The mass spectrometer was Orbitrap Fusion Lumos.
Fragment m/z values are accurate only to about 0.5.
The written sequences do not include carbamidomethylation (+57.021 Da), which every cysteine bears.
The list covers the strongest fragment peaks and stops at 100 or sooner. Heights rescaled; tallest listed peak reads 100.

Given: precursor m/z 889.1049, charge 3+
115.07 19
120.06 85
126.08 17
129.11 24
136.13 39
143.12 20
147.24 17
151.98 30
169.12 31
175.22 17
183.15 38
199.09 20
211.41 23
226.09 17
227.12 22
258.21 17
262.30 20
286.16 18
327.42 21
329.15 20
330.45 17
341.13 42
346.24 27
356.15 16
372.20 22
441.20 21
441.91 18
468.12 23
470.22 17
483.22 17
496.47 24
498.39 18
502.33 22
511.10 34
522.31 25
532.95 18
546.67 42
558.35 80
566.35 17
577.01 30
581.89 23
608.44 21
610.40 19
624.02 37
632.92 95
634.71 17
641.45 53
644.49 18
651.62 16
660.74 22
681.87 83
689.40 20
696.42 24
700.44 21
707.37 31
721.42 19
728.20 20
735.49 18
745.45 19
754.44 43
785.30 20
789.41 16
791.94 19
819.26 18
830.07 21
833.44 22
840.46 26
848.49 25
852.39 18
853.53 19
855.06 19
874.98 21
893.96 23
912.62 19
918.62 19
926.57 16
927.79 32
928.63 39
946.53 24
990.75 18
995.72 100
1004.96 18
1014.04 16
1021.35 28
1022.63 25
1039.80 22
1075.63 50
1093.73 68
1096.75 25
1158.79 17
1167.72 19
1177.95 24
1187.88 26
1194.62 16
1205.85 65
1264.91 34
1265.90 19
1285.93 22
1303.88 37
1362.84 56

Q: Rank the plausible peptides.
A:
- ERPIS[Phospho]LGIFPLPAGDGLLT[Phospho]PDAQK, 99%

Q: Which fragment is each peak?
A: 995.72 (b9-H3PO4); 120.06 (immonium F); 681.87 (y13^2); 558.35 (y5); 1093.73 (b9); 1205.85 (b11-H3PO4); 1362.84 (y13); 641.45 (y6-H3PO4); 1075.63 (b9-H2O); 754.44 (y7-H3PO4); 928.63 (b8-H2O); 1303.88 (b11); 346.24 (y3); 1022.63 (y9); 1096.75 (y11-H3PO4); 496.47 (b4); 946.53 (b8); 1039.80 (y10-H3PO4); 833.44 (b7); 1167.72 (y12-H3PO4); 721.42 (y6-H2O); 735.49 (b7-H3PO4); 852.39 (y7); 286.16 (b2); 147.24 (y1); 258.21 (y2-NH3 or a2); 1194.62 (y11)

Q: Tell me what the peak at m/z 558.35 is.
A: You are looking at y5 at m/z 558.35, which corresponds to the last 5 residues (PDAQK), charge 1+.

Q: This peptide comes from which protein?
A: C-Jun-amino-terminal kinase-interacting protein 4 (SPAG9, O60271), residues 199 to 222.

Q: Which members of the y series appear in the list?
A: y1, y3, y5, y7, y9, y11 and y13.